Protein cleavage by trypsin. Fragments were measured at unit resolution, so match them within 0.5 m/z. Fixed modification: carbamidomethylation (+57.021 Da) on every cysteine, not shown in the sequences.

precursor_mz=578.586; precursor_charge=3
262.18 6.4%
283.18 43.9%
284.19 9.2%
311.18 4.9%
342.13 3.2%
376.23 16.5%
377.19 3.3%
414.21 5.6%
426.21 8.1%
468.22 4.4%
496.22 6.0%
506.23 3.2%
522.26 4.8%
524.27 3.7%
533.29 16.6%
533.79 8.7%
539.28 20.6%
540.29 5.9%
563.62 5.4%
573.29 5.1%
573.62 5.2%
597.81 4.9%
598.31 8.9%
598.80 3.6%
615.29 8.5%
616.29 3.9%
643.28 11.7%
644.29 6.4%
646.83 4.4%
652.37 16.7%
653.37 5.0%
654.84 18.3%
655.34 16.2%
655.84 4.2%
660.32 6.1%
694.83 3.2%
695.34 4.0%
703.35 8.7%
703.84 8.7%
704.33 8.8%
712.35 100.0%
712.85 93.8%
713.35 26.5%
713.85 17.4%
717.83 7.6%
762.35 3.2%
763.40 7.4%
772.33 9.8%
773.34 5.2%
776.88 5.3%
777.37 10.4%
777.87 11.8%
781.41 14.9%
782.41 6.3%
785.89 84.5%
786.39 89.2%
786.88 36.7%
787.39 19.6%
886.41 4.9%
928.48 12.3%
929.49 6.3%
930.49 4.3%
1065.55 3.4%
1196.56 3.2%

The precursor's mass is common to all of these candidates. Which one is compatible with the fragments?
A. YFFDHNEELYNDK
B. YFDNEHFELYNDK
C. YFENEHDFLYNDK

B, that is, YFDNEHFELYNDK.

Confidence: 99%
Peak labels:
mz,ion
262.18,y2
283.18,a2
311.18,b2
376.23,y3
377.19,y3 M+1
426.21,b3
468.22,b7-18^2
539.28,y4
597.81,y9^2
652.37,y5
653.37,y5 M+1
654.84,y10^2
703.35,y11-18^2
712.35,y11^2
763.40,y6-18
776.88,y12-18^2
781.41,y6
782.41,y6 M+1
785.89,y12^2
928.48,y7
929.49,y7 M+1
1065.55,y8